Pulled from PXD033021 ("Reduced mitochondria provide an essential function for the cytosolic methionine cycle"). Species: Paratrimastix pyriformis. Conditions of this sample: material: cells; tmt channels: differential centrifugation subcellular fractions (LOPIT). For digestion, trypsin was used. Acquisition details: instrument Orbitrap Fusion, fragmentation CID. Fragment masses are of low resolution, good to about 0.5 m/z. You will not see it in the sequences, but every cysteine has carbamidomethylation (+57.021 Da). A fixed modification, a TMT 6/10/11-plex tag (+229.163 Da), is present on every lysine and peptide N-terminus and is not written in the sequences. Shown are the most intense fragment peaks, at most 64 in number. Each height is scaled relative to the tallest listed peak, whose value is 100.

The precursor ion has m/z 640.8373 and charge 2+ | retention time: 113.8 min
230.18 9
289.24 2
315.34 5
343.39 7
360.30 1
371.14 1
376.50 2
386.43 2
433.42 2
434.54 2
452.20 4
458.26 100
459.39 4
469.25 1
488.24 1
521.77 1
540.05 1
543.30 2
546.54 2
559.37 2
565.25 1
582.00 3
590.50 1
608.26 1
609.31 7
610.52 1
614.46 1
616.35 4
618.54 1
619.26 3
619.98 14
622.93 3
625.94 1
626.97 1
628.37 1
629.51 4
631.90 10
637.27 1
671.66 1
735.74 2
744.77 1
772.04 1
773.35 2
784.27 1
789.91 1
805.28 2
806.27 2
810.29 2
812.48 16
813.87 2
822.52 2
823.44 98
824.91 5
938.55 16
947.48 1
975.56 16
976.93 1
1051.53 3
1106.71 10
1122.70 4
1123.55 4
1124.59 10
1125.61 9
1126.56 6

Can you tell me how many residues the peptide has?
Number of residues: 8.

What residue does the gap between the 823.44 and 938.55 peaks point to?
Peak-to-peak difference 115.11; matches aspartate (D), residue mass 115.03.

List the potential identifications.
IDWPAYMR [secure, 99%]

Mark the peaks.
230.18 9 none
289.24 2 y2-NH3+
315.34 5 a1+
343.39 7 b1+
360.30 1 none
371.14 1 none
376.50 2 none
386.43 2 none
433.42 2 none
434.54 2 none
452.20 4 y3-NH3+
458.26 100 b2+
459.39 4 b2+ iso1
469.25 1 none
488.24 1 none
521.77 1 none
540.05 1 none
543.30 2 none
546.54 2 none
559.37 2 none
565.25 1 none
582.00 3 none
590.50 1 none
608.26 1 none
609.31 7 none
610.52 1 none
614.46 1 none
616.35 4 a3+
618.54 1 none
619.26 3 y5-H2O+
619.98 14 none
622.93 3 none
625.94 1 none
626.97 1 none
628.37 1 none
629.51 4 none
631.90 10 precursor-H2O++
637.27 1 none
671.66 1 none
735.74 2 none
744.77 1 none
772.04 1 none
773.35 2 none
784.27 1 none
789.91 1 none
805.28 2 none
806.27 2 none
810.29 2 none
812.48 16 b5+
813.87 2 none
822.52 2 none
823.44 98 y6+
824.91 5 none
938.55 16 y7+
947.48 1 none
975.56 16 b6+
976.93 1 none
1051.53 3 none
1106.71 10 b7+
1122.70 4 none
1123.55 4 none
1124.59 10 none
1125.61 9 none
1126.56 6 none

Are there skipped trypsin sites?
No.

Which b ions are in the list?
b1, b2, b5, b6 and b7.

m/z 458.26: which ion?
The annotation at m/z 458.26 is b2+, which stands for the first 2 residues (ID), charge 1+.